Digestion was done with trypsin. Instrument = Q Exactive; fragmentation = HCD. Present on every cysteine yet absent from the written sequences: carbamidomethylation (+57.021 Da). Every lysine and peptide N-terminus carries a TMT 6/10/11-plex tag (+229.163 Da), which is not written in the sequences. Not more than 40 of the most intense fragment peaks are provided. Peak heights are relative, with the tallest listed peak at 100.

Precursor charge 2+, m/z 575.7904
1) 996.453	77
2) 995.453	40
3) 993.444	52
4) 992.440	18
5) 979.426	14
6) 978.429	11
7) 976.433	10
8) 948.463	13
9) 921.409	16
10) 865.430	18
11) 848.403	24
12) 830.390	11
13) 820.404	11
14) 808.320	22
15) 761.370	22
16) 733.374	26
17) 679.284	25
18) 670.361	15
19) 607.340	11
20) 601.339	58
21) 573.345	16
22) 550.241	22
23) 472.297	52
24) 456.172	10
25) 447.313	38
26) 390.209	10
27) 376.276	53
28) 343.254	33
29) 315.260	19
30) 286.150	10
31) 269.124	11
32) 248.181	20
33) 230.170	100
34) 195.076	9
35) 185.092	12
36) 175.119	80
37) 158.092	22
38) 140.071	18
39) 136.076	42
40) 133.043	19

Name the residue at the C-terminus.
The residue is arginine (R).

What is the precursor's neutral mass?
1149.566 Da, i.e. (m/z − 1.00728) × 2.

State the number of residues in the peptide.
Residue count: 7.

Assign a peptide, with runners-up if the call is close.
LEECSQR
Match confidence: 0.99

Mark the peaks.
175.119	y1+
390.209	y3+
550.241	y4+
679.284	y5+
808.320	y6+
343.254	b1+
472.297	b2+
601.339	b3+
761.370	b4+
848.403	b5+
158.092	y1-NH3+
286.150	y2-NH3+
830.390	b5-H2O+
315.260	a1+
573.345	a3+
733.374	a4+
820.404	a5+
133.043	C(cam) immonium
230.170	intact tag

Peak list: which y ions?
y1, y3, y4, y5 and y6.